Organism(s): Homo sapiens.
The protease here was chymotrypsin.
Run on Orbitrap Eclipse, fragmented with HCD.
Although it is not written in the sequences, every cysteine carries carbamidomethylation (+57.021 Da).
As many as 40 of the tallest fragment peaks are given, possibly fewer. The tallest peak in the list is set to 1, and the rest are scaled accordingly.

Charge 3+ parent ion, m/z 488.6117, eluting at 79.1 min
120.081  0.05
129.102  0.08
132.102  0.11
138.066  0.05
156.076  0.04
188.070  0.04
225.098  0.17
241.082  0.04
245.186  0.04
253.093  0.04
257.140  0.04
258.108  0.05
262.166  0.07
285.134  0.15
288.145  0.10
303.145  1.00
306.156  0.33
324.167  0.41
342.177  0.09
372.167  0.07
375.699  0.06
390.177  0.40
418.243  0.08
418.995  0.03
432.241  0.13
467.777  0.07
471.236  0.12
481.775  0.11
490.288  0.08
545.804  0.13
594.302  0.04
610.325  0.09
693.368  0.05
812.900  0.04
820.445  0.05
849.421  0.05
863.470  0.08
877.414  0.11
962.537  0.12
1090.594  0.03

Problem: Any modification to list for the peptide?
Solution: No.

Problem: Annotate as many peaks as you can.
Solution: y1 = 132.102, y2 = 245.186, b8++ = 375.699, b9++ = 432.241, b10++ = 481.775, b11++ = 545.804, b6 = 594.302, b12++ = 610.325, b7 = 693.368, b9 = 863.470, b10 = 962.537, b11 = 1090.594

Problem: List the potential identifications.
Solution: AAKEGHVGLVQELL
Assignment confidence: 0.99

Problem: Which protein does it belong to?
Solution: Ankyrin-2 (ANK2, Q01484), residues 71 to 84.